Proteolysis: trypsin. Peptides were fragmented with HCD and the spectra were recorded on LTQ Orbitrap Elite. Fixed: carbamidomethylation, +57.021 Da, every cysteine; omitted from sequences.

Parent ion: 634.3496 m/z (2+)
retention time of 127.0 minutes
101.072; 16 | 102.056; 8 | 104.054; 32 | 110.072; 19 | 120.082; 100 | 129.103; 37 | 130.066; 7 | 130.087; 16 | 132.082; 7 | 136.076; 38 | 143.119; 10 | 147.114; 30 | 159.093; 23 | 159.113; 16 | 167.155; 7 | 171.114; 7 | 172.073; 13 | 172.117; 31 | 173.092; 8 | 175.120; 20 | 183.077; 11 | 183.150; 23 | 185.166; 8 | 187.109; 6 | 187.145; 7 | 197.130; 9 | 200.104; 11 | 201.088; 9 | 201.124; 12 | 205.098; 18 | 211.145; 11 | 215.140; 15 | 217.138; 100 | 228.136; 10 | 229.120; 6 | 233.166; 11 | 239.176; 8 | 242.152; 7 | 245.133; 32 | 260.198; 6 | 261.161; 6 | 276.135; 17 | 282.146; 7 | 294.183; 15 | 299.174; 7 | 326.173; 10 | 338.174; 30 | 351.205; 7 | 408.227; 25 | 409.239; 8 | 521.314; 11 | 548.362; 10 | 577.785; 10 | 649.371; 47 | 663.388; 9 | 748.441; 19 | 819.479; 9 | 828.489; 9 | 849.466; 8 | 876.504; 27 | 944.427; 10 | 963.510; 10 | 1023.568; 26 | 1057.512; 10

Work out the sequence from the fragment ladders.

With a charge of 2+, the precursor at m/z 634.3496 amounts to 1266.685 Da as a neutral molecule.

Beginning at water plus a proton (19.018), read the y ions from the C-terminus:
y1 147.114: +128.096 = K
y2 294.183: +147.069 = F
y3 351.205: +57.022 = G
y4 408.227: +57.022 = G
y5 521.314: +113.087 = L/I
y(n) 649.371: +128.057 = a gap that may be Q, or A + G (this step gives no order)
y(n) 748.441: +99.070 = V
y(n) 819.479: +71.038 = A
y(n) 876.504: +57.025 = G
y(n) 1023.568: +147.064 = F
Difference between MH+ and the last y ion: 244.12 = a gap that may be F + P, or L/I + M (this step gives no order)

These steps get as far as <244.12>FGAV<128.057>LGGFK, leaving the gaps open. Any L could be I.

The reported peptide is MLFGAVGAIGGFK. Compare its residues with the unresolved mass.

244.12 Da is ML, whose residues add up to 244.125.
128.057 Da is GA, whose residues add up to 128.059.
The whole peptide comes to 1266.679 Da, against 1266.685 measured.

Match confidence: 99%
Assignments: 147.11 -> y1, 294.18 -> y2, 351.21 -> y3, 408.23 -> y4, 521.31 -> y5, 649.37 -> y7, 748.44 -> y8, 819.48 -> y9, 876.50 -> y10, 1023.57 -> y11, 245.13 -> b2, 129.10 -> y1-H2O, 130.09 -> y1-NH3, 217.14 -> a2, 143.12 -> internal AV-CO, 171.11 -> internal AV, 205.10 -> internal FG, 228.14 -> internal GAV, 233.17 -> internal LF-CO, 242.15 -> internal GAI, 261.16 -> internal LF, 276.14 -> internal FGA, 299.17 -> internal AVGA, 104.05 -> immonium M, 120.08 -> immonium F